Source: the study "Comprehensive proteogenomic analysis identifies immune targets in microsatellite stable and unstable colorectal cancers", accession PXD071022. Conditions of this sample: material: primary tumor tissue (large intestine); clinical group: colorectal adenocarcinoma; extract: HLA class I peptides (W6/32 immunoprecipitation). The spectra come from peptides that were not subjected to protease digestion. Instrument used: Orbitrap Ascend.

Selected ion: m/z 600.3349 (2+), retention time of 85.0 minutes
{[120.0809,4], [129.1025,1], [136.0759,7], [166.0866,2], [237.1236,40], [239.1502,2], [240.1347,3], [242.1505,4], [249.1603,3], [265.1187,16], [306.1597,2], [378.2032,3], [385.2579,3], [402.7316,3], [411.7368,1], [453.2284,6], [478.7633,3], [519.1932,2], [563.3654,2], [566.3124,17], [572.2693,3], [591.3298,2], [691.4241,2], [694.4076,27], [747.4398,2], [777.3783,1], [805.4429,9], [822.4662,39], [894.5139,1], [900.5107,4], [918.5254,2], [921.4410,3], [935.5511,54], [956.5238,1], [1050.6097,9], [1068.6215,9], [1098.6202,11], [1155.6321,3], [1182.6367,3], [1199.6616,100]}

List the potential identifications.
TYIQKIFRM
Chance of being right: 99%

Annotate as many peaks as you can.
y2 +RM = 306.16, y3 +F = 453.23, y4 +I = 566.31, y5 +K = 694.41, y6 +Q = 822.47, y6++ = 411.74, y7 +I = 935.55, y8 +Y = 1098.62, b2 +TY = 265.12, b3 +I = 378.20, b6 +QKI = 747.44, b7 +F = 894.51, b8 +R = 1050.61, y6-NH3 = 805.44, y7-NH3 = 918.53, a2 = 237.12, precursor-H2O++ = 591.33, precursor = 1199.66, int IQ = 242.15, immonium F = 120.08, immonium Y = 136.08

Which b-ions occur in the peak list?
b2, b3, b6, b7 and b8.

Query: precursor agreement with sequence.
Taking 600.3339 as the calculated m/z, the error equals +1.7 ppm.

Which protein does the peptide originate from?
Peroxisomal acyl-coenzyme A oxidase 3 (ACOX3, O15254), residues 142 to 150.